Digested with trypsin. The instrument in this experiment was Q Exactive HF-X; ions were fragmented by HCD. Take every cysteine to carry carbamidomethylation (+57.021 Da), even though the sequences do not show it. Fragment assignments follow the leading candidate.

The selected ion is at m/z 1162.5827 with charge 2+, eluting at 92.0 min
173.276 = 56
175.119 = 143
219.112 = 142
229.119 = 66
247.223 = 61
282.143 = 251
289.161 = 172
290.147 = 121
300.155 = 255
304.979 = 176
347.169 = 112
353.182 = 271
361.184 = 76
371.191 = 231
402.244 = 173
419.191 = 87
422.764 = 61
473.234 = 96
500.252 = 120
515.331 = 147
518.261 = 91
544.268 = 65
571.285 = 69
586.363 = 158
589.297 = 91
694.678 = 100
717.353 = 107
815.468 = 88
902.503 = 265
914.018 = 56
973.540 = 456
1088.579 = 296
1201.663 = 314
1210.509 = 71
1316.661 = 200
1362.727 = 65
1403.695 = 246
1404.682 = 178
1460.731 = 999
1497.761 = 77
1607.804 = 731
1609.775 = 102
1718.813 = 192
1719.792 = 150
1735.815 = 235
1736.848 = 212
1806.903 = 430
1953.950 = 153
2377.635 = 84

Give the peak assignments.
m/z 175.119: y1
m/z 289.161: y2
m/z 402.244: y3
m/z 515.331: y4
m/z 586.363: y5
m/z 815.468: y7
m/z 902.503: y8
m/z 973.540: y9
m/z 1088.579: y10
m/z 1201.663: y11
m/z 1316.661: y12
m/z 1403.695: y13
m/z 1460.731: y14
m/z 1607.804: y15
m/z 1806.903: y17
m/z 1953.950: y18
m/z 229.119: b2
m/z 300.155: b3
m/z 371.191: b4
m/z 518.261: b5
m/z 589.297: b6
m/z 717.353: b7
m/z 1718.813: y16-NH3
m/z 282.143: b3-H2O
m/z 353.182: b4-H2O
m/z 500.252: b5-H2O
m/z 571.285: b6-H2O
m/z 219.112: int AF
m/z 290.147: int AAF
m/z 347.169: int FAQ
m/z 361.184: int AAFA

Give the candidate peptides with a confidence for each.
EVAAFAQFGSDLDASTQALLNR
Posterior probability: 99%
Lower-ranked matches: -